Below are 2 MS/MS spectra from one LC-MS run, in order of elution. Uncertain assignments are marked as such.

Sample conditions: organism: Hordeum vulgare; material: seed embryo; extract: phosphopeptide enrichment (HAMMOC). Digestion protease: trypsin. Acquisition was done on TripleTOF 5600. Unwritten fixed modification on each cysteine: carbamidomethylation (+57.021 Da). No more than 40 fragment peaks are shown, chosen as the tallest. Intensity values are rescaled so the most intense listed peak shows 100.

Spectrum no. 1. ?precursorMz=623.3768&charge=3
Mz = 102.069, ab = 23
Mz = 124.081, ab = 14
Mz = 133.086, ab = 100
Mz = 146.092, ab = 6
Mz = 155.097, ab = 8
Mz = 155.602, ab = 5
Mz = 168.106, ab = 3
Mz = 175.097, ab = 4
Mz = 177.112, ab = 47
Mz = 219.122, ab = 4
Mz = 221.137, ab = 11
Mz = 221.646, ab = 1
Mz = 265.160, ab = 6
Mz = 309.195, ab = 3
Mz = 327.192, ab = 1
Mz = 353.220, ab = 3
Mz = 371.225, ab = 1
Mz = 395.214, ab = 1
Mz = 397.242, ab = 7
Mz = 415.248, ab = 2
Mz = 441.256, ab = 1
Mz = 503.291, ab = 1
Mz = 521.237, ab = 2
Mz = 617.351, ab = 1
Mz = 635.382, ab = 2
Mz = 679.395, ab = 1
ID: no peptide assigned
Precursor neutral mass: 1867.109 Da

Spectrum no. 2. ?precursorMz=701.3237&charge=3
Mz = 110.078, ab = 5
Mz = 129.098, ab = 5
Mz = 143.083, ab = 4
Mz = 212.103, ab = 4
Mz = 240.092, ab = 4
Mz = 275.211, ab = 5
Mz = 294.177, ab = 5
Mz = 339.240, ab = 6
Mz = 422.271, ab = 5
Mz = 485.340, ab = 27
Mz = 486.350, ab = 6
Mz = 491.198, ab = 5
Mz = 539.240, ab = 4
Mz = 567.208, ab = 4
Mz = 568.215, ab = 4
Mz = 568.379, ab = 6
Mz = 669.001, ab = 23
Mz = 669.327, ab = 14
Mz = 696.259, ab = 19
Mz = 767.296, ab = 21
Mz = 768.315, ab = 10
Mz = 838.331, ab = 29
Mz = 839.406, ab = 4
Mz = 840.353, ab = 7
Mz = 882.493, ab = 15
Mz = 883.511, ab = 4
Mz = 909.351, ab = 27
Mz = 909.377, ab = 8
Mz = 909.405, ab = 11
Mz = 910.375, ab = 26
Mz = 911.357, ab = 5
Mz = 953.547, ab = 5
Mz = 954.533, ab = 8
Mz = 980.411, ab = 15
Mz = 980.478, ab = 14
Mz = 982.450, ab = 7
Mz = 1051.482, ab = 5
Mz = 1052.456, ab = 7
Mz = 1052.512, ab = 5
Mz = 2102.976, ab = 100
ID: not identified
Precursor neutral mass: 2100.949 Da